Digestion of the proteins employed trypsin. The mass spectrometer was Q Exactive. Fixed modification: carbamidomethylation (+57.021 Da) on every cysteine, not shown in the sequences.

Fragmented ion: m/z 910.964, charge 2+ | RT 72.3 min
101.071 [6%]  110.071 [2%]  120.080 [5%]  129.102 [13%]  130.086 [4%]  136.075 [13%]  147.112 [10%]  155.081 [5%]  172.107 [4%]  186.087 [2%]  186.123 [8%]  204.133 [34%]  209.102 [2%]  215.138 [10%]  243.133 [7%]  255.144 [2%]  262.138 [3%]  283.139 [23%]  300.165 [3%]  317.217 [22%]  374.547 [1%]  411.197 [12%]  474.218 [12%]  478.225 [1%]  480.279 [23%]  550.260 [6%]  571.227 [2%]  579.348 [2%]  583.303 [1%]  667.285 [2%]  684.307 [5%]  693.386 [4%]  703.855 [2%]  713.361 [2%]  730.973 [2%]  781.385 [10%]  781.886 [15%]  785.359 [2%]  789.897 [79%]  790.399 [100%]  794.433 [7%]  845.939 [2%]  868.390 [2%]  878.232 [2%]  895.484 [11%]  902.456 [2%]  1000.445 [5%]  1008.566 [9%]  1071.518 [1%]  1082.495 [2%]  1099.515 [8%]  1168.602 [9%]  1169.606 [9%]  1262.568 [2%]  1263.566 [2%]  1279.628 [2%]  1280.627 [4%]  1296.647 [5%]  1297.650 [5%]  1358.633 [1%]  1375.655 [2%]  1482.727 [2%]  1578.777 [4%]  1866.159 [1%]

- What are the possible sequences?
  LEPGQQCLTTNVYLGK
Posterior probability: 0.99
Runners-up: n/a

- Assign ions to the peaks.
  101.071 (imm(Q)) | 129.102 (y1-H2O) | 130.086 (y1-NH3) | 136.075 (imm(Y)) | 147.112 (y1) | 155.081 (int. PG) | 186.087 (int. GQ) | 186.123 (y2-H2O) | 204.133 (y2) | 215.138 (a2) | 243.133 (b2) | 283.139 (int. PGQ) | 317.217 (y3) | 411.197 (int. PGQQ) | 478.225 (int. TNVY) | 480.279 (y4) | 571.227 (int. PGQQC) | 579.348 (y5) | 684.307 (int. PGQQCL) | 693.386 (y6) | 703.855 (y12-H2O++) | 781.385 (y14-NH3++) | 781.886 (y14-NH3++ isotope) | 789.897 (y14++) | 790.399 (y14++ isotope) | 794.433 (y7) | 895.484 (y8) | 1008.566 (y9) | 1168.602 (y10) | 1169.606 (y10 isotope) | 1279.628 (y11-NH3) | 1296.647 (y11) | 1297.650 (y11 isotope) | 1578.777 (y14)

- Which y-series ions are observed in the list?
  y1, y2, y3, y4, y5, y6, y7, y8, y9, y10, y11 and y14.

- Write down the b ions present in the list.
  b2.

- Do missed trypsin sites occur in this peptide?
  Zero missed sites.

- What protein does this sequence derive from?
  Lymphocyte antigen 6 family member G6C (LY6G6C, A0A9L0QYB5), residues 90 to 105.